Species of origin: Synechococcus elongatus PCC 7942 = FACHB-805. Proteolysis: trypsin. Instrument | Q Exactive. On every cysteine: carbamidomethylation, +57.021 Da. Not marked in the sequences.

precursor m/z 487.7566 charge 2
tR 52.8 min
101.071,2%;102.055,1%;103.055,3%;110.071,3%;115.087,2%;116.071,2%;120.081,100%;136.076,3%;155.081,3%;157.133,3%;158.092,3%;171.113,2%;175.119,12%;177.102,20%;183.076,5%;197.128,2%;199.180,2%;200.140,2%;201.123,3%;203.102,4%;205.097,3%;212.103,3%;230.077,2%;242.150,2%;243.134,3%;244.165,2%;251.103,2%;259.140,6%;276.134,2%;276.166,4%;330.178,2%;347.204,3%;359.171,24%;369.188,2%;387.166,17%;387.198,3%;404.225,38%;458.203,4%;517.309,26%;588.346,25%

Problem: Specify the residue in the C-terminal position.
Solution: Arginine, R.

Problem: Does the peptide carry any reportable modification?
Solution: Yes, report cyclisation to pyroglutamate on the N-terminus.

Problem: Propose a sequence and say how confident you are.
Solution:
1. (-17.03)-QAGFALGATR: 99%

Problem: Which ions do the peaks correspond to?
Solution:
175.119: y(1)
276.166: y(2)
347.204: y(3)
404.225: y(4)
517.309: y(5)
588.346: y(6)
183.076: b(2)
387.166: b(4)
458.203: b(5)
158.092: y(1)-NH3
259.140: y(2)-NH3
330.178: y(3)-NH3
387.198: y(4)-NH3
155.081: a(2)
212.103: a(3)
359.171: a(4)
171.113: LG internal
177.102: GF-CO internal
205.097: GF internal
242.150: ALG internal
276.134: AGF internal
101.071: immonium Q
120.081: immonium F

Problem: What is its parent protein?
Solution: Phosphate transport system permease protein PstA (Synpcc7942_2442, Q31KE7), residues 189 to 198.

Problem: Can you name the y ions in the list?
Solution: y1, y2, y3, y4, y5 and y6.

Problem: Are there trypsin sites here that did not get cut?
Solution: Count: 0.

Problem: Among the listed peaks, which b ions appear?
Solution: b2, b4 and b5.